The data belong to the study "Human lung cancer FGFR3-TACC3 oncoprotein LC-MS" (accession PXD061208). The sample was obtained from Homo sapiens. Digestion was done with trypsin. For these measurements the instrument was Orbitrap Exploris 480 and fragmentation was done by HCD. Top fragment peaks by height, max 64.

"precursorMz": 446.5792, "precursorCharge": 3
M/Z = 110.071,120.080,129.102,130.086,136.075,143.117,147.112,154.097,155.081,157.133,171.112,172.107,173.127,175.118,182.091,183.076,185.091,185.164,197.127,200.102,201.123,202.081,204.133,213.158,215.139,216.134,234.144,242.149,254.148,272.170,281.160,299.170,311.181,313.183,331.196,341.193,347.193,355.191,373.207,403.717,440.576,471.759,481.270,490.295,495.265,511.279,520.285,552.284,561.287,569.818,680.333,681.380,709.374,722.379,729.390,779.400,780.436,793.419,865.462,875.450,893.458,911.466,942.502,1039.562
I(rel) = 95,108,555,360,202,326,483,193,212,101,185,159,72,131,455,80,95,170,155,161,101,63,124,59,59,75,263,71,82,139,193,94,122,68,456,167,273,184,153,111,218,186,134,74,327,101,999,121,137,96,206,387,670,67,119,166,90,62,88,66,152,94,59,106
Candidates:
- QAVPGRPGPFPSK | secure, 99%
Modifications: none
Chemical formula: C61H96N18O16
Backbone bonds with an ion: 7 of 12
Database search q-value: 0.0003
Protein: Protein PRRC2C (PRRC2C, Q9Y520)
Fragment ions: 147.112 [y1], 234.144 [y2], 331.196 [y3], 729.390 [y7], 471.759 [y9^2], 1039.562 [y10], 520.285 [y10^2], 347.193 [y10^3], 569.818 [y11^2], 200.102 [b2], 299.170 [b3], 129.102 [y1-H2O], 130.086 [y1-NH3], 216.134 [y2-H2O], 313.183 [y3-H2O], 511.279 [y10-H2O^2], 182.091 [b2-H2O], 183.076 [b2-NH3], 281.160 [b3-H2O], 373.207 [b8-H2O^2], 495.265 [b10-H2O^2], 172.107 [a2], 440.576 [prec-H2O^3], 143.117 [internal AV-CO], 155.081 [internal PG], 171.112 [internal AV], 185.091 [internal PS], 197.127 [internal VP], 254.148 [internal VPG], 311.181 [internal PGR], 120.080 [immonium F]